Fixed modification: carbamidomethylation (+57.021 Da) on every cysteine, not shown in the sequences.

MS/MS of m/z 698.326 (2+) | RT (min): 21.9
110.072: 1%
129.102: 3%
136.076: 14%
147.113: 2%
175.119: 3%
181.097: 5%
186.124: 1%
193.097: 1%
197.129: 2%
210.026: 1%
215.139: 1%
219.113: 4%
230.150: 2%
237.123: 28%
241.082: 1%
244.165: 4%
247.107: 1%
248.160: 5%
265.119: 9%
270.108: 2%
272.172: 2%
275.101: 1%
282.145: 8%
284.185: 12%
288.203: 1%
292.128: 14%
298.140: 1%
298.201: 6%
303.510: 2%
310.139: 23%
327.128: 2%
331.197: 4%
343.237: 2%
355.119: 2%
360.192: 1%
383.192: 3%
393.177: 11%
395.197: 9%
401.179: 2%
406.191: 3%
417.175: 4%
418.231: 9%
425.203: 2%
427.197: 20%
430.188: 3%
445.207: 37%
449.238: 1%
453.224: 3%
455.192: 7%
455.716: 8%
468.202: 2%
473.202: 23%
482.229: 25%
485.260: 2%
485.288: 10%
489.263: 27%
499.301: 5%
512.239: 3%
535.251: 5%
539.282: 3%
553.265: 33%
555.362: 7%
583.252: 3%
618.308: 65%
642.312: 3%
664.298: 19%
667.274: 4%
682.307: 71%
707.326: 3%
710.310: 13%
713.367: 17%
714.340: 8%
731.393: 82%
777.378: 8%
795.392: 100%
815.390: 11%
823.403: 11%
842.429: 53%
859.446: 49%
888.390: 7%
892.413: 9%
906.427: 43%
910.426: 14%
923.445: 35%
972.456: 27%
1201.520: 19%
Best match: [-17.0265]-QPTYQIEASM[+15.9949]TK (99%)
Modifications: cyclisation to pyroglutamate on the N-terminus and oxidation on M10
Chemical formula: C60H94N14O22S
Monoisotopic mass: 1394.6388 Da
Explained intensity: 71%
Backbone bonds with an ion: 9 of 11
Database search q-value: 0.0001
Annotation: y1-H2O 129.102 | Y immonium 136.076 | y1 147.113 | a2 181.097 | y2-H2O 230.150 | internal TY-CO 237.123 | internal TY-H2O 247.107 | y2 248.160 | internal TY 265.119 | a3 282.145 | b3-H2O 292.128 | b3 310.139 | y3-CH4SO 331.197 | internal TYQ 393.177 | y3 395.197 | y4-CH4SO 418.231 | a4 445.207 | y8-H2O^2+ 453.224 | b4-H2O 455.192 | b4 473.202 | y4 482.229 | y5-CH4SO 489.263 | y5-H2O 535.251 | y5 553.265 | b5-H2O 583.252 | y6-CH4SO 618.308 | y6-H2O 664.298 | y6 682.307 | b6 714.340 | y7-CH4SO 731.393 | y7-H2O 777.378 | y7 795.392 | y8-CH4SO 859.446 | y8-NH3 906.427 | y8 923.445

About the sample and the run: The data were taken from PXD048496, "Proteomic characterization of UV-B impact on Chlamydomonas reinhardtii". Taxonomy: Chlamydomonas reinhardtii. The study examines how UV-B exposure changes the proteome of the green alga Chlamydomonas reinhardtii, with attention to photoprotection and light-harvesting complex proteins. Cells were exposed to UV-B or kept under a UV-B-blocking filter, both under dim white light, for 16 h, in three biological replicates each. Experimental condition: material: cells, membrane-enriched pellet; treatment: control (UV-B blocked); time: 16 h; medium: High Salt Medium. The peptides result from digestion with trypsin. Data acquired on Q Exactive HF.